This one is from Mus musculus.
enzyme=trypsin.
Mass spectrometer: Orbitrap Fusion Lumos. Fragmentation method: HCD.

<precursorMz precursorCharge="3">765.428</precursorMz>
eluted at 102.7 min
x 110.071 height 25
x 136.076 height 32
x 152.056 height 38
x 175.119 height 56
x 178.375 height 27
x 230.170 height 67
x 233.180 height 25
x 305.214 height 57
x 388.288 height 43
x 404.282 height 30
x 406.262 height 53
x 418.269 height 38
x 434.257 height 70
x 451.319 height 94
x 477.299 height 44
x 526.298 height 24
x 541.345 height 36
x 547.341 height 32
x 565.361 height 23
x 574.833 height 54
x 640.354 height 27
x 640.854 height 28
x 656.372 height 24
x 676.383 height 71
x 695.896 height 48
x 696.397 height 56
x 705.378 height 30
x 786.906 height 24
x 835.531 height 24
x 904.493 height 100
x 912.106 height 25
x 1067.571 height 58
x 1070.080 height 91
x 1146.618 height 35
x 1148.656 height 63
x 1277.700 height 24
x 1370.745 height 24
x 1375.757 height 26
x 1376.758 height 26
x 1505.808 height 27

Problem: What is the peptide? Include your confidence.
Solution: [+304.2071]-EIEIDIEPTDK[+304.2071]VER
Reliability: 0.99

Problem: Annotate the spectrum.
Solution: 904.493 b5, 676.383 b3, 434.257 b1, 1148.656 y7, 305.214 tag ion, 696.397 y9^2 isotope, 175.119 y1, 574.833 y7^2, 406.262 a1, 695.896 y9^2, 418.269 y4^2, 1146.618 b7, 547.341 b2, 1505.808 y10, 1277.700 y8, 835.531 y4

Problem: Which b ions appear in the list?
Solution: b1, b2, b3, b5 and b7.

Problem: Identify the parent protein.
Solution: Ubiquitin-like protein NEDD8 (Nedd8, P29595), residues 12 to 25.

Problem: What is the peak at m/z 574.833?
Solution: That's y7^2 at m/z 574.833, in other words the last 7 residues (PTDKVER), charge 2+.